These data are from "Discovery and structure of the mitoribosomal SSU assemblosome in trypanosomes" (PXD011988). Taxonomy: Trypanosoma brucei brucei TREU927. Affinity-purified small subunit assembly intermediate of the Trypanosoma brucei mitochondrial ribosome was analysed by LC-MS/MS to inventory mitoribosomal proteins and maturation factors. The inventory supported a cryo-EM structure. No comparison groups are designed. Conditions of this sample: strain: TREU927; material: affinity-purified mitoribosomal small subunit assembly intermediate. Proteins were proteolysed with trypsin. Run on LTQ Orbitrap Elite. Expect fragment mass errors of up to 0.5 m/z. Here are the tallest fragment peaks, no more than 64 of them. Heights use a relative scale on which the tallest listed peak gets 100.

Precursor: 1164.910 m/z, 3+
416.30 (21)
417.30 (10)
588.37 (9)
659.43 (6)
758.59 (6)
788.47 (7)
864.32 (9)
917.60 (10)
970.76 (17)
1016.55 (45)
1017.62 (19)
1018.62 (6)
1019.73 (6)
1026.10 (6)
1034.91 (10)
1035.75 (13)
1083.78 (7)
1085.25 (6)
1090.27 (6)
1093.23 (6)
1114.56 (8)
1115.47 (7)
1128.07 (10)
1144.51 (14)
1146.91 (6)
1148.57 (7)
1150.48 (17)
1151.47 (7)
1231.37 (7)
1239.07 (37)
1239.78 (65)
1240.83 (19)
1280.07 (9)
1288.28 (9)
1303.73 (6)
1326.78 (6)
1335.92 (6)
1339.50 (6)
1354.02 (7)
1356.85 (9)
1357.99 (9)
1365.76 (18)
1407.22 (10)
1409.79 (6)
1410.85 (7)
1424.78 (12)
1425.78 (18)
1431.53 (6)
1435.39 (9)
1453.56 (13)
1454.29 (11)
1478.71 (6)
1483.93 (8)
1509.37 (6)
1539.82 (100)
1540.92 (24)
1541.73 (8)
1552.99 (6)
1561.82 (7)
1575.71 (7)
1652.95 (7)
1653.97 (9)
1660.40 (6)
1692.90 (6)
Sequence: ILQYFVPYERDEVNPVVFMDVTVEGDALGR with a sodium ion in place of a proton (+21.982 Da) (unlocalised) [low, 40%]
Precursor neutral mass: 3491.708 Da
Peak labels: 416.30: y4 | 588.37: y6 | 864.32: y16(2+) | 917.60: y9 | 970.76: y18(2+) | 1016.55: y10 | 1017.62: y10 M+1 | 1026.10: y19-H2O(2+) | 1034.91: y19(2+) | 1239.07: b20(2+) | 1280.07: b21-H2O(2+) or b21-NH3(2+) | 1339.50: b22(2+) | 1424.78: b11 | 1431.53: y13 | 1453.56: b24(2+) | 1652.95: b13 | 1653.97: b13 M+1